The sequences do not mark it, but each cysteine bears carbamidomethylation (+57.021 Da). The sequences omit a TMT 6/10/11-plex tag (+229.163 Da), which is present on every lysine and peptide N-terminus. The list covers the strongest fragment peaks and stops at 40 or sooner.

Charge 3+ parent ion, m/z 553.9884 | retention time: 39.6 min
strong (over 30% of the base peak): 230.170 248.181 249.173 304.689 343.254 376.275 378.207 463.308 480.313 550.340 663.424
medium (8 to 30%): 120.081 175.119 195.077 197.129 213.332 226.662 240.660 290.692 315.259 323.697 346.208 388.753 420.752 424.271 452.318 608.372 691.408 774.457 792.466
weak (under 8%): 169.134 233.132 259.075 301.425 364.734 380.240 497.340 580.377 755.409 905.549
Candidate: LHQM[+15.9949]IELSSK (confidence 99%)
Modified residues: oxidation on M4 | Error: +0.1 ppm | Bond coverage: 9 of 9 | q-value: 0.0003 | Protein: Heat shock 70 kDa protein 12A (Hspa12a, Q8K0U4) | Measured neutral mass: 1658.943 Da
Peak identities: 376.275 y1+, 463.308 y2+, 550.340 y3+, 663.424 y4+, 792.466 y5+, 905.549 y6+, 343.254 b1+, 480.313 b2+, 240.660 b2++, 608.372 b3+, 304.689 b3++, 755.409 b4+, 378.207 b4++, 774.457 y5-H2O+, 691.408 b4-CH4SO+, 315.259 a1+, 452.318 a2+, 580.377 a3+, 230.170 tag ion

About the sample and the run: The analysed material came from Mus musculus. Recorded for this sample: run type: fraction series; material: hippocampus; time: 12 months of age; extract: RIPA-insoluble fraction (8 M urea, 2% SDS); tmt mix: wild type and N40K transgenic; fraction: 29. Proteins were cut into peptides with trypsin. Note that the data were acquired on Q Exactive HF with HCD fragmentation.